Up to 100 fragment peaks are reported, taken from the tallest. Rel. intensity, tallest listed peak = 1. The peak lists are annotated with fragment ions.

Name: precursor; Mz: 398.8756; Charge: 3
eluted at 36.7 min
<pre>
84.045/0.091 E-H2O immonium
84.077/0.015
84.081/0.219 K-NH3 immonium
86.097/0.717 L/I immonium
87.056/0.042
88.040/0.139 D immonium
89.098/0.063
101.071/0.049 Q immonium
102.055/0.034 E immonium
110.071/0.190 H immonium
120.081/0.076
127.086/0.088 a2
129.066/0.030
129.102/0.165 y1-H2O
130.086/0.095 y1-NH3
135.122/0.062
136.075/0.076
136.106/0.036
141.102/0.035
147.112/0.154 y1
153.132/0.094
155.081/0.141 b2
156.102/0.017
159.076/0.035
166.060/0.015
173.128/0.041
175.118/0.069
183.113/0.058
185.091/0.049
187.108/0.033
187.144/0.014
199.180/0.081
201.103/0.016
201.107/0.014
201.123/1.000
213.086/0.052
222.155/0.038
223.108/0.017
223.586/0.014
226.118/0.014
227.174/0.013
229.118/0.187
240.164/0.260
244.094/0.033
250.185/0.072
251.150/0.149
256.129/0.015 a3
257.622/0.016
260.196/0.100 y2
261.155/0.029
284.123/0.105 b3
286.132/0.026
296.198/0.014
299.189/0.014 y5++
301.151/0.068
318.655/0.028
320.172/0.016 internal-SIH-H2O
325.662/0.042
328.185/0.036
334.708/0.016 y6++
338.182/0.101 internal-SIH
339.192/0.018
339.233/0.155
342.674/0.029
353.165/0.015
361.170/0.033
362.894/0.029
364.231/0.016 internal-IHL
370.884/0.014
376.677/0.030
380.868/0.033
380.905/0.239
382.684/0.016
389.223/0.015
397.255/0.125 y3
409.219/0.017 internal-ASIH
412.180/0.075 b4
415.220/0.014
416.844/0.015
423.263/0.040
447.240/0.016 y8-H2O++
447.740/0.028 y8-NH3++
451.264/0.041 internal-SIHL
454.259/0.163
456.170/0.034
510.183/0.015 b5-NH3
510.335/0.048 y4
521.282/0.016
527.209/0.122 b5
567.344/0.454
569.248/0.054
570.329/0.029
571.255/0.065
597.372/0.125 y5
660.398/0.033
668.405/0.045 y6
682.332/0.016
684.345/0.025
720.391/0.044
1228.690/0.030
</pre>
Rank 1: [Delta:H(2)C(2)]-AGEQDASIHLK [highly likely, 85%]
PTMs: an acetaldehyde adduct on the N-terminus
Precursor mass error: +0.8 ppm
Share of listed intensity explained: 40%
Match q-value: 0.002
Protein: Neural cell adhesion molecule 1 (Ncam1, P13595)
Position in protein: 294-304
Organism: Mus musculus
Precursor neutral mass: 1193.605 Da
Order not shown by the fragments: A1-G2

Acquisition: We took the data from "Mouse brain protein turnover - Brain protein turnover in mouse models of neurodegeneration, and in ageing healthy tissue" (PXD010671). The sample under study is from Mus musculus. Digested with trypsin. Fragmentation was carried out by HCD, with Q Exactive as the instrument.